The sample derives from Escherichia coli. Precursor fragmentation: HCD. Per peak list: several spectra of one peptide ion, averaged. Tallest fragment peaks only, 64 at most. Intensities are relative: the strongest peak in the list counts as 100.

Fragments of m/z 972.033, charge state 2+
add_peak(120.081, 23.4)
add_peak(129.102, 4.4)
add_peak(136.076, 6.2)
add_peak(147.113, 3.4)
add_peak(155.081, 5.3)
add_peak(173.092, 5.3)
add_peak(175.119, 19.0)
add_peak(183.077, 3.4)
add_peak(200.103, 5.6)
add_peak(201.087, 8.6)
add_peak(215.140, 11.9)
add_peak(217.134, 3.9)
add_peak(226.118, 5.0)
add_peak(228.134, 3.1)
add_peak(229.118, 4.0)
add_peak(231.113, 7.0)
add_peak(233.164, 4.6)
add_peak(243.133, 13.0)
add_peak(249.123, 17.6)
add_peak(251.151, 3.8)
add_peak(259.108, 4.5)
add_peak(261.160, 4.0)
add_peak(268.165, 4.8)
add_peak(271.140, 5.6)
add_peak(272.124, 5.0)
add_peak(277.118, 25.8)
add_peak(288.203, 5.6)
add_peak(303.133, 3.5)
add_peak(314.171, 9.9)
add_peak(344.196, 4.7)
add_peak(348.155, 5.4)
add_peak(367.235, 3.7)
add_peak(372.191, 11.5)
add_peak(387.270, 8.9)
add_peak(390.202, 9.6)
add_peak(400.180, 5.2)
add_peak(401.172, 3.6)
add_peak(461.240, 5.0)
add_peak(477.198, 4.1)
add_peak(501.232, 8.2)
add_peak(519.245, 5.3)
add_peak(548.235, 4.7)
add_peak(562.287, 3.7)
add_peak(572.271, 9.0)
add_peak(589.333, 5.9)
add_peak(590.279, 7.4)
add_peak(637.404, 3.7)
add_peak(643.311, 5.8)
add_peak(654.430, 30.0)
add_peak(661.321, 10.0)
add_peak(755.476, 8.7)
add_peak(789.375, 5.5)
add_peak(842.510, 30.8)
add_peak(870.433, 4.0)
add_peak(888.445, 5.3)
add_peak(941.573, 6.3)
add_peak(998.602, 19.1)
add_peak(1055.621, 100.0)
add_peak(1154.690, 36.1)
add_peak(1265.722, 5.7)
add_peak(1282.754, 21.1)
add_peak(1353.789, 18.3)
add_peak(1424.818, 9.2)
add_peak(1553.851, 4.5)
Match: EFIEAAQVGGVSTPGIVIR
Probability correct: 99%
Other candidates: none close
PTMs: none
Formula: C87H143N23O27
Theoretical neutral mass: 1942.0524 Da
Explained intensity: 89%
Cleavages seen: 15 of 18
Identified fragments:
mz,ion
120.08,immonium F
155.08,internal PG
173.09,internal EA-CO
175.12,y1+
183.08,internal EA-H2O
200.10,internal AQ
201.09,internal EA
215.14,internal IE-CO
228.13,internal QV
233.16,internal FI-CO
243.13,internal IE
249.12,a2+
259.11,b2-H2O+
261.16,internal FI
268.17,internal PGI
271.14,internal AAQ
272.12,internal EAA
277.12,b2+
288.20,y2+
314.17,internal IEA
367.24,internal PGIV
372.19,b3-H2O+
387.27,y3+
390.20,b3+
400.18,internal EAAQ
461.24,internal FIEA
501.23,b4-H2O+
519.25,b4+
562.29,a5+
572.27,b5-H2O+
590.28,b5+
637.40,y6-NH3+
643.31,b6-H2O+
654.43,y6+
661.32,b6+
755.48,y7+
789.38,b7+
842.51,y8+
870.43,b8-H2O+
888.45,b8+
941.57,y9+
998.60,y10+
1055.62,y11+
1154.69,y12+
1265.72,y13-NH3+
1282.75,y13+
1353.79,y14+
1424.82,y15+
1553.85,y16+